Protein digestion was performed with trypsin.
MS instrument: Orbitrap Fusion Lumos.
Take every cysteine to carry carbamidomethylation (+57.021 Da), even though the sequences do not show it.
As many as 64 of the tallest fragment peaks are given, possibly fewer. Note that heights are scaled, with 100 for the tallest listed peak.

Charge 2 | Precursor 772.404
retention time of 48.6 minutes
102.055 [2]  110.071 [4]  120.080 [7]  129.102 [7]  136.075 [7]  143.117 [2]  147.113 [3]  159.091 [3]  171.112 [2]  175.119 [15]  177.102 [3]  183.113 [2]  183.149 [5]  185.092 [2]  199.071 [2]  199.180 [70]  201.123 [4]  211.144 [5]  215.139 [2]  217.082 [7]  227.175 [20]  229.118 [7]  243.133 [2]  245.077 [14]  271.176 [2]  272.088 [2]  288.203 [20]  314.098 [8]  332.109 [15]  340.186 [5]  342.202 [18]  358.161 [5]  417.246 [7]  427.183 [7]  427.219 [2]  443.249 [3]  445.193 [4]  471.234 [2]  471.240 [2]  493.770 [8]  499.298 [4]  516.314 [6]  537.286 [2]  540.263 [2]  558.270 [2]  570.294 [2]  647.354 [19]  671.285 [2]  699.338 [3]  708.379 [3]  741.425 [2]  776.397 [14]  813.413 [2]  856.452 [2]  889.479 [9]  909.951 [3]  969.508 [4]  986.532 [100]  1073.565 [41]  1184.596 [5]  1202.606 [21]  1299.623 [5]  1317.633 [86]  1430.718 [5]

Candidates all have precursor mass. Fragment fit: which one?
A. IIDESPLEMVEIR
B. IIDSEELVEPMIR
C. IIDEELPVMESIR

Pick A, IIDESPLEMVEIR. Series b and y, matched ions: 17 for A, 10 for B and 10 for C.

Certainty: confident
What each peak is: 102.055 (immonium E); 175.119 (y1); 183.149 (int. PL-CO); 185.092 (int. SP); 199.071 (int. ES-H2O); 199.180 (a2); 201.123 (int. ID-CO); 211.144 (int. PL); 215.139 (int. LE-CO); 217.082 (int. ES); 227.175 (b2); 229.118 (int. ID); 243.133 (int. LE); 245.077 (int. DE); 271.176 (y2-NH3); 288.203 (y2); 314.098 (int. DES-H2O); 332.109 (int. DES); 340.186 (int. PLE); 342.202 (b3); 358.161 (int. IDE); 417.246 (y3); 427.219 (int. ESPL); 443.249 (a4); 445.193 (int. IDES); 471.240 (b4); 493.770 (y8(2+)); 516.314 (y4); 537.286 (y9(2+)); 540.263 (b5-H2O); 570.294 (int. PLEMV); 647.354 (y5); 699.338 (int. PLEMVE); 776.397 (y6); 889.479 (y7); 969.508 (y8-NH3); 986.532 (y8); 1073.565 (y9); 1184.596 (y10-H2O); 1202.606 (y10); 1299.623 (y11-H2O); 1317.633 (y11); 1430.718 (y12)